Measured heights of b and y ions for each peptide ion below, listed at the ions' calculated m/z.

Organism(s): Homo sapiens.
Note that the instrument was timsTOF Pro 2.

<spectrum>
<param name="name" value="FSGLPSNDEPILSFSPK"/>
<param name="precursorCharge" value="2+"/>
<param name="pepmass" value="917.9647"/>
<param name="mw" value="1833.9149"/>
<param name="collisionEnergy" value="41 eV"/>
<mz>292.129 405.213 565.298 678.382 818.368 888.519 947.411 1017.562 1132.589 1157.547 1270.631 1430.716 1591.764</mz>
<height>0.910 0.459 0.572 0.437 0.595 1.000 0.306 0.108 0.419 0.315 0.487 0.459 0.387</height>
<label>"b3" "b4" "y5" "y6" "b8" "y8" "b9" "y9" "y10" "b11" "b12" "y13" "b15"</label>
</spectrum>

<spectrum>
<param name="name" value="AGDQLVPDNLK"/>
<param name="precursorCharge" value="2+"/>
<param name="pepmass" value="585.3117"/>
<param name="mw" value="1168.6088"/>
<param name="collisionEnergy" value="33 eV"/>
<mz>244.093 372.151 374.240 485.235 489.267 584.304 586.320 681.357 685.388 798.472 926.531 1041.557</mz>
<height>0.343 0.261 0.250 0.278 0.288 0.348 1.000 0.314 0.864 0.216 0.176 0.191</height>
<label>"b3" "b4" "y3" "b5" "y4" "b6" "y5" "b7" "y6" "y7" "y8" "y9"</label>
</spectrum>

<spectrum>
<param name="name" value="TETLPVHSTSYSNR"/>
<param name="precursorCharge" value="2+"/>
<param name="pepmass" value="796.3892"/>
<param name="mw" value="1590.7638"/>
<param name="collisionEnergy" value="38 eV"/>
<mz>332.145 445.229 626.289 641.350 778.409 814.369 951.428 1147.549</mz>
<height>0.877 0.746 0.373 0.563 0.909 1.000 0.504 0.436</height>
<label>"b3" "b4" "y5" "b6" "b7" "y7" "y8" "y10"</label>
</spectrum>